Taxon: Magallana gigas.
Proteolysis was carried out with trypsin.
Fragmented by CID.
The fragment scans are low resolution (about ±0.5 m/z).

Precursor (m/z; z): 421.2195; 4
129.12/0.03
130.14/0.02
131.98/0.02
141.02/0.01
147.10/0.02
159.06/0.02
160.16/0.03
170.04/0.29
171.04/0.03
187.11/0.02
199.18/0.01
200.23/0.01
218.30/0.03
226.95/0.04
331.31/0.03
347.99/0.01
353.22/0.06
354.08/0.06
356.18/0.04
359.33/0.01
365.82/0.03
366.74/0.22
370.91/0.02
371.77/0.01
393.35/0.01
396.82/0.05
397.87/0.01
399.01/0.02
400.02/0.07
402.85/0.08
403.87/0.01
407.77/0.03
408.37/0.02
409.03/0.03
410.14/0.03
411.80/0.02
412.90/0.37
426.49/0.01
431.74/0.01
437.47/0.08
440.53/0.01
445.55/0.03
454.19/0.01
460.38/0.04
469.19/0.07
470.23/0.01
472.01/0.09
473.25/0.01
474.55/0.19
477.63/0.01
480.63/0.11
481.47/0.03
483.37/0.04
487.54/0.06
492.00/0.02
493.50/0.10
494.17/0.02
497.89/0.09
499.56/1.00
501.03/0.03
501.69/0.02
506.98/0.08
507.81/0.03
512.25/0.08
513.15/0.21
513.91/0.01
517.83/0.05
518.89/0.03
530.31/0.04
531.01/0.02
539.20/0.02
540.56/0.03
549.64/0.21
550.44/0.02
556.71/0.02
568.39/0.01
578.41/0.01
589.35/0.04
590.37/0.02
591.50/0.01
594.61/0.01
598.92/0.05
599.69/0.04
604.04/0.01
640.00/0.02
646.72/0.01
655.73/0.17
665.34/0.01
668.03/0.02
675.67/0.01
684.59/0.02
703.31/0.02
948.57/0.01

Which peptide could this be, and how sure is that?
WGELVHENKEELAK - near certain

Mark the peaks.
129.12 -> y1-H2O, 218.30 -> y2, 331.31 -> y3, 366.74 -> y9+++, 460.38 -> y4, 472.01 -> y8-H2O++, 480.63 -> y8++ or y12+++, 493.50 -> y13-H2O+++, 499.56 -> y13+++, 549.64 -> y9++, 589.35 -> y5, 590.37 -> y5 M+1, 598.92 -> y10++, 655.73 -> y11++

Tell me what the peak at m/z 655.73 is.
m/z 655.73 represents y11++, namely the last 11 residues (LVHENKEELAK), charge 2+.

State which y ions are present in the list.
y2, y3, y4, y5, y9, y10, y11 and y13.

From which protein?
Succinate-semialdehyde dehydrogenase, mitochondrial (CGI_10008392, K1PV02), residues 113 to 126 (other genes whose proteins hold it: 3).